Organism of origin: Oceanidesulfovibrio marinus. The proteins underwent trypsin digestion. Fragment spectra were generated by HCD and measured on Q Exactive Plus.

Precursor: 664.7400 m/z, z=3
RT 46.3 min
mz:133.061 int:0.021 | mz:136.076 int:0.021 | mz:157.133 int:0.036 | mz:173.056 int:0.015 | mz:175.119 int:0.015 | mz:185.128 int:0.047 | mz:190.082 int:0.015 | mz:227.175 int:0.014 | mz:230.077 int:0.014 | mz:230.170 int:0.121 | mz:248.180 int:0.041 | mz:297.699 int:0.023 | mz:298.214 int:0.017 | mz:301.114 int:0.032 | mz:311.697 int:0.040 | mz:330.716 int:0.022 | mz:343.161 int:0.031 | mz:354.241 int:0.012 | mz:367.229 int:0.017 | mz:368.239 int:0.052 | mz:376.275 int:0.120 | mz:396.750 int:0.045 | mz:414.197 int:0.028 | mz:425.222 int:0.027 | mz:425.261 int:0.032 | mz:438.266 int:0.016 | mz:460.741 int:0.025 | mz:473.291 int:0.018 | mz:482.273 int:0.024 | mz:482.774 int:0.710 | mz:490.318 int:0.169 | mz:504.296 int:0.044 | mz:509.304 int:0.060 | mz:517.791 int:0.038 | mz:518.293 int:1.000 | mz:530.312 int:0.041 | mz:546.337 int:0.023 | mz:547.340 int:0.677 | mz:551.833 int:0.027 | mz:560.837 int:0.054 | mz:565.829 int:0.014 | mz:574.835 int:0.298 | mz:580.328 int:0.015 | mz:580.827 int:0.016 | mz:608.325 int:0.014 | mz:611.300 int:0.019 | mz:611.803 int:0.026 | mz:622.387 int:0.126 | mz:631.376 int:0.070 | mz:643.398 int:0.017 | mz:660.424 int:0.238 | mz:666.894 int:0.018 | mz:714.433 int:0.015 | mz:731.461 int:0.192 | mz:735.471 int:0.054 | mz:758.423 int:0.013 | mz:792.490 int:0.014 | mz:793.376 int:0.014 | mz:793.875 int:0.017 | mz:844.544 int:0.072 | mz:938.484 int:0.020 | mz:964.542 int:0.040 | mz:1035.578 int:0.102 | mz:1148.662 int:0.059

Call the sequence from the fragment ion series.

The precursor sits at m/z 664.7400 with charge 3+, so the neutral mass is 1991.198 Da.

Series: y; read from: C-terminus; start: water plus a proton (19.018):
y1 376.275: +357.257 = K(+229.16)
y2 490.318: +114.043 = N
y3 547.340: +57.022 = G
y4 660.424: +113.084 = L/I
y5 731.461: +71.037 = A
y6 844.544: +113.083 = L/I
Between the last y ion and the whole peptide (MH+): 1147.66 = a gap, not read here

The b-ion series, read from the N-terminus, with a start of 1.007 (one proton):
b1 367.229: +366.222 = H with the terminal +229.16
b2 438.266: +71.037 = A
b3 509.304: +71.038 = A
b4 622.387: +113.083 = L/I
b5 735.471: +113.084 = L/I
b6 792.490: +57.019 = G
b8 964.542: +172.052 = possibly D + G
b9 1035.578: +71.036 = A
b10 1148.662: +113.084 = L/I

That gives (tmt)-HAALLG{172.052}ALLALGNK(tmt); these steps do not settle the rest. L = Leu or Ile.

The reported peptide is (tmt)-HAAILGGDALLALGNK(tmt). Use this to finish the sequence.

The gap of 172.052 is GD, calculated 172.048.
Total: 1991.193 Da calculated, 1991.198 Da from the precursor.

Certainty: 99%
Explained peaks: 157.133 -> internal-AI-CO; 173.056 -> internal-GD; 185.128 -> internal-AI; 227.175 -> internal-IL; 230.077 -> internal-GGD; 230.170 -> cleaved tag; 298.214 -> internal-AIL; 301.114 -> internal-GGDA; 311.697 -> b4^2; 330.716 -> y4^2; 343.161 -> internal-LGGD; 367.229 -> b1; 368.239 -> b5^2; 376.275 -> y1; 396.750 -> b6^2; 425.261 -> b7^2; 438.266 -> b2; 473.291 -> y2-NH3; 482.774 -> b8^2; 490.318 -> y2; 509.304 -> b3; 518.293 -> b9^2; 530.312 -> y3-NH3; 547.340 -> y3; 565.829 -> b10-H2O^2; 574.835 -> b10^2; 622.387 -> b4; 631.376 -> b11^2; 643.398 -> y4-NH3; 660.424 -> y4; 666.894 -> b12^2; 714.433 -> y5-NH3; 731.461 -> y5; 735.471 -> b5; 792.490 -> b6; 844.544 -> y6; 964.542 -> b8; 1035.578 -> b9; 1148.662 -> b10